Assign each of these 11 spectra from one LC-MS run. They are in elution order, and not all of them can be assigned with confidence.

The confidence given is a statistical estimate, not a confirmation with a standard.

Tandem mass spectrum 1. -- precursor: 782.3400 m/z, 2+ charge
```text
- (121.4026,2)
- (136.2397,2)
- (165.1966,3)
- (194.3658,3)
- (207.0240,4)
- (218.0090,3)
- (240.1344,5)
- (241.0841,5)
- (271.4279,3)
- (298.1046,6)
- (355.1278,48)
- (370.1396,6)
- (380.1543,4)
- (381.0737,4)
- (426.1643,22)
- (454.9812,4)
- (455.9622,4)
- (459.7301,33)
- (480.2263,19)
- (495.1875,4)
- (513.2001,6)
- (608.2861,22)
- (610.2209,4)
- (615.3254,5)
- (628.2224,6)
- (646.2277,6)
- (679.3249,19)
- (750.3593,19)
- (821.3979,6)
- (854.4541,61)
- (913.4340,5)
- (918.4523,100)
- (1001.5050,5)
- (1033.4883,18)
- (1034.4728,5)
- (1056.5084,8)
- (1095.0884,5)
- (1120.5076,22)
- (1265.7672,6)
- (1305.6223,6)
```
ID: EEGGASDPAAAQGM(ox)TR
Confidence: confident
Alternative assignments: none in contention
Source protein: Complexin-4 (CPLX4, Q7Z7G2)
Protein positions: 27-42
Matched peaks: 240.1344 = int(PAA), 241.0841 = b2-H2O, 298.1046 = b3-H2O, 355.1278 = b4-H2O, 426.1643 = b5-H2O, 459.7301 = y9^2, 480.2263 = y4, 513.2001 = b6-H2O, 608.2861 = y5, 615.3254 = y6-CH4SO, 628.2224 = b7-H2O, 679.3249 = y6, 750.3593 = y7, 821.3979 = y8, 854.4541 = y9-CH4SO, 918.4523 = y9, 1033.4883 = y10, 1056.5084 = y11-CH4SO, 1120.5076 = y11

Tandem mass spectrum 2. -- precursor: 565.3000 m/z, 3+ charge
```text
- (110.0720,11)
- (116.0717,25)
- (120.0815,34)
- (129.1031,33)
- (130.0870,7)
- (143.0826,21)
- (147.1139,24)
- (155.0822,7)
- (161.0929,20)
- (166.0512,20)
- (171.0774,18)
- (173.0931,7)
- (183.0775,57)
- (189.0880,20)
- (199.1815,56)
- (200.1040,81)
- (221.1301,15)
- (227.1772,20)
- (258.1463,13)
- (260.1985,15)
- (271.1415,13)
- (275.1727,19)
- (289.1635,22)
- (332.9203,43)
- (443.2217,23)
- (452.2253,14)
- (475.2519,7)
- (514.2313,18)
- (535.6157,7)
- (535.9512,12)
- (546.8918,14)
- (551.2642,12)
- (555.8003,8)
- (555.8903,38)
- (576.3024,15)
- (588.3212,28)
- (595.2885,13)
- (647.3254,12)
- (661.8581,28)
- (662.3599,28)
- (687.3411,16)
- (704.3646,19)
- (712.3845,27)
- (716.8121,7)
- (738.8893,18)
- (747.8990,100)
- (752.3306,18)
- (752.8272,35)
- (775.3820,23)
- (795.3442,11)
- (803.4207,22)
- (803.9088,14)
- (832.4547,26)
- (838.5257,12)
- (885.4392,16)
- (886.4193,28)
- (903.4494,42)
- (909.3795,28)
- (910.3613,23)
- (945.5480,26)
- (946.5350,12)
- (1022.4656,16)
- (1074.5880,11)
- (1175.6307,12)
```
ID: AQATFTEIKQTAEQK
Confidence: confident
Alternative assignments: none in contention
Source protein: Complexin-4 (CPLX4, Q7Z7G2)
Protein positions: 142-156
Matched peaks: 120.0815 = Imm-F, 129.1031 = y1-H2O, 130.0870 = y1-NH3, 147.1139 = y1, 155.0822 = int(AT-H2O), 173.0931 = int(AT), 183.0775 = b2-NH3, 200.1040 = b2, 258.1463 = y2-NH3, 271.1415 = b3, 275.1727 = y2, 475.2519 = y4, 576.3024 = y5, 588.3212 = y10^2, 661.8581 = y11^2, 662.3599 = y11^2 13C, 687.3411 = y6-NH3, 704.3646 = y6, 712.3845 = y12^2, 738.8893 = y13-H2O^2, 747.8990 = y13^2, 803.4207 = y14-NH3^2, 832.4547 = y7, 945.5480 = y8, 1074.5880 = y9, 1175.6307 = y10

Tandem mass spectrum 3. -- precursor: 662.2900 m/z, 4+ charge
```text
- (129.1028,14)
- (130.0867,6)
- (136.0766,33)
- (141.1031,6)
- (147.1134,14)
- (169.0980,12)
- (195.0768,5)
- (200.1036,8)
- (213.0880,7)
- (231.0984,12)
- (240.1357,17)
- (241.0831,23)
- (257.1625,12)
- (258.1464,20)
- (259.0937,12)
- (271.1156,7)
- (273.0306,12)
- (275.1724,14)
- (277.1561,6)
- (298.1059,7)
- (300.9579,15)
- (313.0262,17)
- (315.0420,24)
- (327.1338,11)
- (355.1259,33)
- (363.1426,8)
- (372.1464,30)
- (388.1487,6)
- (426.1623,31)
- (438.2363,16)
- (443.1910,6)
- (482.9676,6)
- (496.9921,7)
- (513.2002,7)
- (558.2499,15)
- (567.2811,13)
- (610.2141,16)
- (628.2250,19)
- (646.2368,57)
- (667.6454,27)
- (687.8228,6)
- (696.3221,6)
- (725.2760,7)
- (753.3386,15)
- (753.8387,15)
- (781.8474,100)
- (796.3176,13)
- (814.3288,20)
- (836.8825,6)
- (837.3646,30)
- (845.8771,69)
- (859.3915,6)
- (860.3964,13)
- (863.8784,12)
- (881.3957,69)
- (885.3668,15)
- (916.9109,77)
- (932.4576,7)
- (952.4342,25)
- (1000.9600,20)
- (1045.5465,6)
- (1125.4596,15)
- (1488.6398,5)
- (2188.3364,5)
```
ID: EEGGASDPAAAQGMTREEYEEYQK
Confidence: confident
Alternative assignments: none in contention
Source protein: Complexin-4 (CPLX4, Q7Z7G2)
Protein positions: 27-50
Matched peaks: 129.1028 = y1-H2O, 130.0867 = y1-NH3, 136.0766 = Imm-Y, 141.1031 = int(PA-CO), 147.1134 = y1, 169.0980 = int(PA), 200.1036 = int(AQ), 213.0880 = int(DP), 231.0984 = a2, 240.1357 = int(PAA), 241.0831 = b2-H2O, 257.1625 = y2-H2O, 258.1464 = y2-NH3, 259.0937 = b2, 275.1724 = y2, 298.1059 = b3-H2O, 355.1259 = b4-H2O, 426.1623 = b5-H2O, 438.2363 = y3, 513.2002 = b6-H2O, 567.2811 = y4, 628.2250 = b7-H2O, 646.2368 = b7, 667.6454 = y17^3, 687.8228 = y10^2, 696.3221 = y5, 725.2760 = b8-H2O, 753.3386 = y11^2, 753.8387 = y11^2 13C, 781.8474 = y12^2, 796.3176 = b9-H2O, 814.3288 = b9, 836.8825 = y13-H2O^2, 837.3646 = y13-NH3^2, 845.8771 = y13^2, 859.3915 = y6, 881.3957 = y14^2, 885.3668 = b10, 916.9109 = y15^2, 952.4342 = y16^2, 1000.9600 = y17^2, 1488.6398 = y11-NH3

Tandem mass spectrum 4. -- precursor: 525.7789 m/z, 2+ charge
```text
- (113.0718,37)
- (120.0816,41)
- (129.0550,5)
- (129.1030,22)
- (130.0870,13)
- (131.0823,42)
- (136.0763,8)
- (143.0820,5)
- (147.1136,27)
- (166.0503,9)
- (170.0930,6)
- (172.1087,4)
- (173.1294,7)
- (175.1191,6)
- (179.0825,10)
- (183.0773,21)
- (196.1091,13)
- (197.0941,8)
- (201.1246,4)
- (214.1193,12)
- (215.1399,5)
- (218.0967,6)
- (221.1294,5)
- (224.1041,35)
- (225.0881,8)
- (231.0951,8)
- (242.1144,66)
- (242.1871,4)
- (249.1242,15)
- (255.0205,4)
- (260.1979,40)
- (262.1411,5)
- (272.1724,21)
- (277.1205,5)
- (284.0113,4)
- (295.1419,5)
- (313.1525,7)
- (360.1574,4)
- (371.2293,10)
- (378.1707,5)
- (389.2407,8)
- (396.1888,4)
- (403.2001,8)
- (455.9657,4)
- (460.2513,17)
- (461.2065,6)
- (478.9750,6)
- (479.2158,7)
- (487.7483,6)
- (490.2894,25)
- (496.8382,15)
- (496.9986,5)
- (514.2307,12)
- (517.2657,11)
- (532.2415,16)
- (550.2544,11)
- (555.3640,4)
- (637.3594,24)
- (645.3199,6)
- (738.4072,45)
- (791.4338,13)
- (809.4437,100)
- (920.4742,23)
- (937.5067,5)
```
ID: (ac)-AQATFTEIK
Confidence: confident
Alternative assignments: none in contention
Source protein: Complexin-4 (CPLX4, Q7Z7G2)
Protein positions: 142-150
Matched peaks: 120.0816 = Imm-F, 129.1030 = y1-H2O, 130.0870 = y1-NH3, 147.1136 = y1, 214.1193 = a2, 221.1294 = int(TF-CO), 224.1041 = b2-H2O, 225.0881 = b2-NH3, 242.1144 = b2, 242.1871 = y2-H2O, 249.1242 = int(TF), 260.1979 = y2, 295.1419 = b3-H2O, 313.1525 = b3, 360.1574 = int(FTE-H2O), 371.2293 = y3-H2O, 378.1707 = int(FTE), 389.2407 = y3, 396.1888 = b4-H2O, 460.2513 = y8-H2O^2, 479.2158 = int(TFTE), 490.2894 = y4, 517.2657 = prec-NH3^2, 637.3594 = y5, 738.4072 = y6, 791.4338 = y7-H2O, 809.4437 = y7, 920.4742 = y8-NH3, 937.5067 = y8

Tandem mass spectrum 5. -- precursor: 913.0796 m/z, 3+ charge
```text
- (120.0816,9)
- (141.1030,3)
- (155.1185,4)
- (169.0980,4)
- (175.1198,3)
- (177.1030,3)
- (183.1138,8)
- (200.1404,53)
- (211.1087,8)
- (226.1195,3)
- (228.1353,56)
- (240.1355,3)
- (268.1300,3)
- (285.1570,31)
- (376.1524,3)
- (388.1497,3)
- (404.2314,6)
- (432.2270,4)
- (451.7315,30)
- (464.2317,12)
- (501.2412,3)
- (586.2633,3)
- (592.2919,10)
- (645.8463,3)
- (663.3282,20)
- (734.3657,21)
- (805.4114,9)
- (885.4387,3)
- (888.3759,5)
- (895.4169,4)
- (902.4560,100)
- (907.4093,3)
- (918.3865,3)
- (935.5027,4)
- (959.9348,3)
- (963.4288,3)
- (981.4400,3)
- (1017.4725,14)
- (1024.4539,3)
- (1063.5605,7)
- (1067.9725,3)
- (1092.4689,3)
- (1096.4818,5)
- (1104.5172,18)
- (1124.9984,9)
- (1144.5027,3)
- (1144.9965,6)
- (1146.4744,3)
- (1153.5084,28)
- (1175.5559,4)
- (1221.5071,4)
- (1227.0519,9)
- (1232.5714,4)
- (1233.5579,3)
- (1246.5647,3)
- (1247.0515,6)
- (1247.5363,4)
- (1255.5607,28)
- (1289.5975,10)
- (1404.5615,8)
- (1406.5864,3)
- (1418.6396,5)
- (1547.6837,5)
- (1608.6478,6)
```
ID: NLGFGGGSEENKEEGGASDPAAAQGMTR
Confidence: confident
Alternative assignments: none in contention
Source protein: Complexin-4 (CPLX4, Q7Z7G2)
Protein positions: 15-42
Matched peaks: 120.0816 = Imm-F, 141.1030 = int(PA-CO), 169.0980 = int(PA), 175.1198 = y1, 200.1404 = a2, 211.1087 = b2-NH3, 228.1353 = b2, 240.1355 = int(PAA), 268.1300 = b3-NH3, 285.1570 = b3, 404.2314 = a4, 432.2270 = b4, 451.7315 = y9^2, 464.2317 = y4, 586.2633 = b7-NH3, 592.2919 = y5, 663.3282 = y6, 734.3657 = y7, 885.4387 = y9-NH3, 895.4169 = y18^2, 902.4560 = y9, 907.4093 = prec-NH3^3, 918.3865 = b19^2, 959.9348 = y19^2, 1024.4539 = y20^2, 1067.9725 = y21^2, 1096.4818 = y22^2, 1104.5172 = y11, 1124.9984 = y23^2, 1144.5027 = y24-H2O^2, 1144.9965 = y24-NH3^2, 1153.5084 = y24^2, 1175.5559 = y12, 1227.0519 = y25^2, 1232.5714 = y13, 1247.0515 = y26-NH3^2, 1255.5607 = y26^2, 1289.5975 = y14, 1418.6396 = y15, 1547.6837 = y16

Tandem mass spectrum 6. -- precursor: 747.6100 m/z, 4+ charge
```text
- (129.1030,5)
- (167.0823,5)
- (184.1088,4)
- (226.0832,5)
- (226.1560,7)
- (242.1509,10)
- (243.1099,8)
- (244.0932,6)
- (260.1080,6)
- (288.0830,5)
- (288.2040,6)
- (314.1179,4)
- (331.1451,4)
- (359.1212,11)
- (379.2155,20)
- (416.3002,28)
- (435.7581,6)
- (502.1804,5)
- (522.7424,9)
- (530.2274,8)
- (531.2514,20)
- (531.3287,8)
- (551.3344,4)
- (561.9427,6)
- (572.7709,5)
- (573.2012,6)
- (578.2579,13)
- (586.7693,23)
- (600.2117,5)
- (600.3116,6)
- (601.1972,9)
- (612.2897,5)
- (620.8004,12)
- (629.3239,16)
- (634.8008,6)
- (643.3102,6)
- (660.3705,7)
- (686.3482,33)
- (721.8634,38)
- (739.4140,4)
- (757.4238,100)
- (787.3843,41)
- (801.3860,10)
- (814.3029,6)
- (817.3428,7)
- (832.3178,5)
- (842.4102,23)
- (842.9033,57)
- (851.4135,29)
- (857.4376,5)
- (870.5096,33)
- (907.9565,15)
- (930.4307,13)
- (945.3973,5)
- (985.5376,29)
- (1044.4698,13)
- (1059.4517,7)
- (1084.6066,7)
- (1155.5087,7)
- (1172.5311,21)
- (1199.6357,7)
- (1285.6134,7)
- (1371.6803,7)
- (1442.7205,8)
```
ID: LPKSEMDENQIQMAGDDVDLPEDLRK at M+1
Confidence: probable
Alternative assignments: none in contention
Source protein: Complexin-4 (CPLX4, Q7Z7G2)
Protein positions: 83-108
Matched peaks: 129.1030 = y1-H2O, 226.0832 = int(EN-H2O), 226.1560 = int(PK), 242.1509 = int(QI), 243.1099 = int(NQ), 244.0932 = int(EN), 260.1080 = int(QM), 288.0830 = int(GDD), 331.1451 = int(QMA), 359.1212 = int(DEN), 379.2155 = y6^2, 416.3002 = y3, 435.7581 = y7^2, 522.7424 = b9^2, 531.3287 = y4, 578.2579 = b10-NH3^2, 586.7693 = b10^2, 634.8008 = b11-NH3^2, 643.3102 = b11^2, 660.3705 = y5, 721.8634 = y13^2, 739.4140 = y6-H2O, 757.4238 = y6, 787.3843 = y14^2, 801.3860 = b7, 842.4102 = y15-H2O^2, 842.9033 = y15-NH3^2, 851.4135 = y15^2, 870.5096 = y7, 907.9565 = y16^2, 930.4307 = b8, 985.5376 = y8, 1044.4698 = b9, 1084.6066 = y9, 1155.5087 = b10-NH3, 1172.5311 = b10, 1199.6357 = y10, 1285.6134 = b11, 1371.6803 = y12, 1442.7205 = y13

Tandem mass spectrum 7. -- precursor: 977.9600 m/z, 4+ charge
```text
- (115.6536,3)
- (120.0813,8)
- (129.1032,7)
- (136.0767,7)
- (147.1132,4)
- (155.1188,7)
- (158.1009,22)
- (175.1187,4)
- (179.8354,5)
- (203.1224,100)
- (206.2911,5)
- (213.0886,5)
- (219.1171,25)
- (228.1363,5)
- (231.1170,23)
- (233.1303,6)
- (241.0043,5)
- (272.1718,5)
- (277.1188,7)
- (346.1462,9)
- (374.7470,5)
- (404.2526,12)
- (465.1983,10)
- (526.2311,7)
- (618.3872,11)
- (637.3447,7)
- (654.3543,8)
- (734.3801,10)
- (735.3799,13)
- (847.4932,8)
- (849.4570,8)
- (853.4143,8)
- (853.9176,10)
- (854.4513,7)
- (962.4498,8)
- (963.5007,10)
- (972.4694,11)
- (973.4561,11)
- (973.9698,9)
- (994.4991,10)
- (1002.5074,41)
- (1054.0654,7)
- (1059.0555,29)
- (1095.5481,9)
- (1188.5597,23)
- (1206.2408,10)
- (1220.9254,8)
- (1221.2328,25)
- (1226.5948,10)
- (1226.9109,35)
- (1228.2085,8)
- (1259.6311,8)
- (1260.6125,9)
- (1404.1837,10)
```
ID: MVDEDQEEEEDKDSILGQIQNLQNM(ox)DLDTIKEK
Confidence: probable
Alternative assignments: none in contention
Source protein: Complexin-4 (CPLX4, Q7Z7G2)
Protein positions: 109-141
Matched peaks: 129.1032 = y1-H2O, 147.1132 = y1, 203.1224 = a2, 228.1363 = int(NL), 231.1170 = b2, 346.1462 = b3, 404.2526 = y3, 618.3872 = y5, 853.4143 = y14^2, 853.9176 = y14^2 13C, 973.4561 = prec-H2O^4, 1002.5074 = y17^2, 1059.0555 = y18^2, 1188.5597 = y30^3, 1226.9109 = y31^3

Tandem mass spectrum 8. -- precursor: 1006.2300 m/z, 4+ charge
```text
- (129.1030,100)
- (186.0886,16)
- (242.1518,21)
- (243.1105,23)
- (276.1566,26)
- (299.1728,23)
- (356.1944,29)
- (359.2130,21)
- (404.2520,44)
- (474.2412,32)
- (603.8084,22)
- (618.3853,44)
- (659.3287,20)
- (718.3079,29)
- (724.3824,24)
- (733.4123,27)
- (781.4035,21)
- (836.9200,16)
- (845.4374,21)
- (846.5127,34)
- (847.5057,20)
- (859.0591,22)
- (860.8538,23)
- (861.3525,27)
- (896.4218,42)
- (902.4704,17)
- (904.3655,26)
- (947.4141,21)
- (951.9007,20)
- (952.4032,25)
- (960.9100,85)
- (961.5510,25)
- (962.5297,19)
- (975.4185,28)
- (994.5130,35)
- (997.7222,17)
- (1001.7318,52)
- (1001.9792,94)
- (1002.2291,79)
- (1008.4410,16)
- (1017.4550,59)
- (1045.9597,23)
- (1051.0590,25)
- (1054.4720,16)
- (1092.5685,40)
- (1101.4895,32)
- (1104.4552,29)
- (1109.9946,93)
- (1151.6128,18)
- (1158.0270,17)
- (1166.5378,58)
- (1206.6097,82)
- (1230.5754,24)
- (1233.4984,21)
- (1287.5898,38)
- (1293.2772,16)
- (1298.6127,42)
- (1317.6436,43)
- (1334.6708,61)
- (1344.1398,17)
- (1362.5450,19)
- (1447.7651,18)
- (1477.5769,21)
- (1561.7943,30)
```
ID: KMVDEDQEEEEDKDSILGQIQNLQNMDLDTIKEK at M+1
Confidence: probable
Alternative assignments: none in contention
Source protein: Complexin-4 (CPLX4, Q7Z7G2)
Protein positions: 108-141
Matched peaks: 129.1030 = y1-H2O, 186.0886 = int(GQ), 242.1518 = int(QI), 243.1105 = int(QN), 276.1566 = y2, 299.1728 = int(LGQ), 356.1944 = int(IQN), 359.2130 = b3, 404.2520 = y3, 474.2412 = b4, 603.8084 = y10^2, 618.3853 = y5, 659.3287 = y11-NH3^2, 718.3079 = b6, 724.3824 = y12^2, 733.4123 = y6, 781.4035 = y13^2, 836.9200 = y14-NH3^2, 845.4374 = y14^2, 860.8538 = b14^2, 861.3525 = b14^2 13C, 896.4218 = b23^3, 904.3655 = b15^2, 947.4141 = a8, 951.9007 = b16-H2O^2, 952.4032 = b16-NH3^2, 960.9100 = b16^2, 975.4185 = b8, 994.5130 = y17^2, 1001.7318 = prec-NH3^4, 1001.9792 = prec-NH3^4 13C, 1002.2291 = prec-NH3^4 13C2, 1008.4410 = b17-H2O^2, 1017.4550 = b17^2, 1045.9597 = b18^2, 1051.0590 = y18^2, 1092.5685 = y9, 1101.4895 = b19-NH3^2, 1104.4552 = b9, 1109.9946 = b19^2, 1158.0270 = b20-NH3^2, 1166.5378 = b20^2, 1206.6097 = y10, 1230.5754 = b21^2, 1233.4984 = b10, 1287.5898 = b22^2, 1317.6436 = y11-NH3, 1334.6708 = y11, 1344.1398 = b23^2, 1362.5450 = b11, 1447.7651 = y12, 1477.5769 = b12, 1561.7943 = y13

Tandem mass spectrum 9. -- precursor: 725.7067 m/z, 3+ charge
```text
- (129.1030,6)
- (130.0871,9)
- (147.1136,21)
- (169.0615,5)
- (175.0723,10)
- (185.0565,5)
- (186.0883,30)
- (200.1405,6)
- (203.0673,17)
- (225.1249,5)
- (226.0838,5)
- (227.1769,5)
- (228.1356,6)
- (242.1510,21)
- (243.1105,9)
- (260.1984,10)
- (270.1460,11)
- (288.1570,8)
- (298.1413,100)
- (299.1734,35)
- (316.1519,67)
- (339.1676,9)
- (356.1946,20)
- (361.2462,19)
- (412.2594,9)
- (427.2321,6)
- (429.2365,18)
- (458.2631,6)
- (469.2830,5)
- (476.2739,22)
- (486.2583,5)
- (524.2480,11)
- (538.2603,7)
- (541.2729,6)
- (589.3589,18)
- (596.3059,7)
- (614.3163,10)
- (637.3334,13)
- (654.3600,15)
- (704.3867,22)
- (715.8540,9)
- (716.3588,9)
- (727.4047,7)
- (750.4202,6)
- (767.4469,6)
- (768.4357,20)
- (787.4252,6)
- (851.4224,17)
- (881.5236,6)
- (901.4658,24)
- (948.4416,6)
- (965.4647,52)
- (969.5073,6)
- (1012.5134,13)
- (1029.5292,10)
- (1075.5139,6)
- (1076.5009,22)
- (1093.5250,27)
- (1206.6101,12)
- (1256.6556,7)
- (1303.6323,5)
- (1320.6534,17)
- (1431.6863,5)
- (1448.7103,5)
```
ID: DSILGQIQNLQNM(ox)DLDTIK
Confidence: confident
Alternative assignments: none in contention
Source protein: Complexin-4 (CPLX4, Q7Z7G2)
Protein positions: 121-139
Matched peaks: 129.1030 = y1-H2O, 130.0871 = y1-NH3, 147.1136 = y1, 175.0723 = a2, 185.0565 = b2-H2O, 186.0883 = int(GQ), 200.1405 = int(NL-CO), 203.0673 = b2, 227.1769 = int(IL), 228.1356 = int(NL), 242.1510 = int(QI), 243.1105 = int(QN), 260.1984 = y2, 288.1570 = a3, 298.1413 = b3-H2O, 299.1734 = int(LGQ), 316.1519 = b3, 356.1946 = int(IQN), 361.2462 = y3, 412.2594 = int(ILGQ), 427.2321 = int(GQIQ), 429.2365 = b4, 458.2631 = y4-H2O, 469.2830 = int(IQNL), 476.2739 = y4, 486.2583 = b5, 538.2603 = y9-H2O^2, 589.3589 = y5, 596.3059 = b6-H2O, 614.3163 = b6, 704.3867 = y6, 715.8540 = y12-H2O^2, 716.3588 = y12-H2O^2 13C, 727.4047 = b7, 787.4252 = y7-CH4SO, 851.4224 = y7, 901.4658 = y8-CH4SO, 948.4416 = y8-NH3, 965.4647 = y8, 969.5073 = b9, 1029.5292 = y9-CH4SO, 1075.5139 = y9-H2O, 1076.5009 = y9-NH3, 1093.5250 = y9, 1206.6101 = y10, 1256.6556 = y11-CH4SO, 1303.6323 = y11-NH3, 1320.6534 = y11, 1431.6863 = y12-NH3, 1448.7103 = y12

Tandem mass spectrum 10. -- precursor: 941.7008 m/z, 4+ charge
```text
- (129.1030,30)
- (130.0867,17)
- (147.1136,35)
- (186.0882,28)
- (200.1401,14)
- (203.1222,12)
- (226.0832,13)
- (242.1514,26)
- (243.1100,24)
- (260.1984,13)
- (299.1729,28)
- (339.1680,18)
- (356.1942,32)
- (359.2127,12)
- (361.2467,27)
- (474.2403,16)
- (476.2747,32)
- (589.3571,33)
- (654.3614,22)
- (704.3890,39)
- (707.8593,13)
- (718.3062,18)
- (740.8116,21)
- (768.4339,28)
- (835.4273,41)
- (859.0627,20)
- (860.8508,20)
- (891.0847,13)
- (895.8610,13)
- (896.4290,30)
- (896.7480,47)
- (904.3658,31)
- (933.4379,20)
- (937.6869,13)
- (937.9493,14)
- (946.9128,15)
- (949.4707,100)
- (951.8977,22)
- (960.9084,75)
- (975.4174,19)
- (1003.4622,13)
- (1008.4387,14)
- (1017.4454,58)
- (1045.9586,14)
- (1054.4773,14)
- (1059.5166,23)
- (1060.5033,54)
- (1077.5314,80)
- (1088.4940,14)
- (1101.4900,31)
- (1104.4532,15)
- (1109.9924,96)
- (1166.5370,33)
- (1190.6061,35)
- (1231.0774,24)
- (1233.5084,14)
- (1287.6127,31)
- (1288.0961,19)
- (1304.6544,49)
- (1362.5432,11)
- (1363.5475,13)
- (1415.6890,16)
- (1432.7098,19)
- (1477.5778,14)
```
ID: KMVDEDQEEEEDKDSILGQIQNLQNMDLDTIK
Confidence: confident
Alternative assignments: none in contention
Source protein: Complexin-4 (CPLX4, Q7Z7G2)
Protein positions: 108-139
Matched peaks: 129.1030 = y1-H2O, 130.0867 = y1-NH3, 147.1136 = y1, 186.0882 = int(GQ), 242.1514 = int(QI), 243.1100 = int(QN), 260.1984 = y2, 299.1729 = int(LGQ), 356.1942 = int(IQN), 359.2127 = b3, 361.2467 = y3, 474.2403 = b4, 476.2747 = y4, 589.3571 = y5, 704.3890 = y6, 707.8593 = y12-H2O^2, 718.3062 = b6, 835.4273 = y7, 860.8508 = b14^2, 895.8610 = b15-NH3^2, 896.4290 = b23^3, 904.3658 = b15^2, 949.4707 = y8, 951.8977 = b16-H2O^2, 960.9084 = b16^2, 975.4174 = b8, 1008.4387 = b17-H2O^2, 1017.4454 = b17^2, 1045.9586 = b18^2, 1059.5166 = y9-H2O, 1060.5033 = y9-NH3, 1077.5314 = y9, 1101.4900 = b19-NH3^2, 1104.4532 = b9, 1109.9924 = b19^2, 1166.5370 = b20^2, 1190.6061 = y10, 1233.5084 = b10, 1287.6127 = y11-NH3, 1304.6544 = y11, 1362.5432 = b11, 1363.5475 = b11 13C, 1415.6890 = y12-NH3, 1432.7098 = y12, 1477.5778 = b12

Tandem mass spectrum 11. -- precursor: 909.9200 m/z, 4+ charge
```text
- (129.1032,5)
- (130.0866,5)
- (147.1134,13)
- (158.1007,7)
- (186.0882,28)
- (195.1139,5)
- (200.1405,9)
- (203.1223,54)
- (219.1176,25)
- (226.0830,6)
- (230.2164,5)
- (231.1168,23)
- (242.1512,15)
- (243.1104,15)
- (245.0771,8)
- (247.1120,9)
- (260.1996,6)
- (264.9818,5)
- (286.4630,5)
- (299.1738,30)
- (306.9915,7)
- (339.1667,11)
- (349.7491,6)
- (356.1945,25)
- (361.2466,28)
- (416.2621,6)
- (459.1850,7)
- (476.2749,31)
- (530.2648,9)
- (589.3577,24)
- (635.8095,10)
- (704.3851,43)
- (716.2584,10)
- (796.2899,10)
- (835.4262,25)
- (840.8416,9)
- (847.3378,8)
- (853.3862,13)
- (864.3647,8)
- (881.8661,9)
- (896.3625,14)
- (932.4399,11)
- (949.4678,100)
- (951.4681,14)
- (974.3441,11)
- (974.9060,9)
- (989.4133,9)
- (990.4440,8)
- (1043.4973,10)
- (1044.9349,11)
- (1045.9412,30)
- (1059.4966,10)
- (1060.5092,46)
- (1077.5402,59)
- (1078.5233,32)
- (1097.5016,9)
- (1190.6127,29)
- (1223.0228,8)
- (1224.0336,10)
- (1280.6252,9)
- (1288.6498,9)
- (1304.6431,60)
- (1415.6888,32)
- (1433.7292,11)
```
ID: MVDEDQEEEEDKDSILGQIQ(deam)NLQNMDLDTIK
Confidence: unlikely
Alternative assignments: MVDEDQ(deam)EEEEDKDSILGQIQNLQNMDLDTIK (unlikely); MVDEDQEEEEDKDSILGQ(deam)IQNLQNMDLDTIK (unlikely); MVDEDQEEEEDKDSILGQIQNLQNMDLDTIK at M+1 (unlikely)
Matched peaks (top candidate): 129.1032 = y1-H2O, 130.0866 = y1-NH3, 147.1134 = y1, 186.0882 = int(GQ), 203.1223 = a2, 231.1168 = b2, 242.1512 = int(QI), 243.1104 = int(QN), 245.0771 = int(DE), 260.1996 = y2, 299.1738 = int(LGQ), 356.1945 = int(NLQ), 361.2466 = y3, 476.2749 = y4, 530.2648 = y9-H2O^2, 589.3577 = y5, 704.3851 = y6, 835.4262 = y7, 932.4399 = y8-NH3, 949.4678 = y8, 1045.9412 = b18^2, 1060.5092 = y9-NH3, 1077.5402 = y9, 1190.6127 = y10, 1224.0336 = b21^2, 1304.6431 = y11, 1415.6888 = y12-H2O

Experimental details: Sampled organism(s): Homo sapiens. Proteolytic enzyme: trypsin. Fragmentation was done with HCD.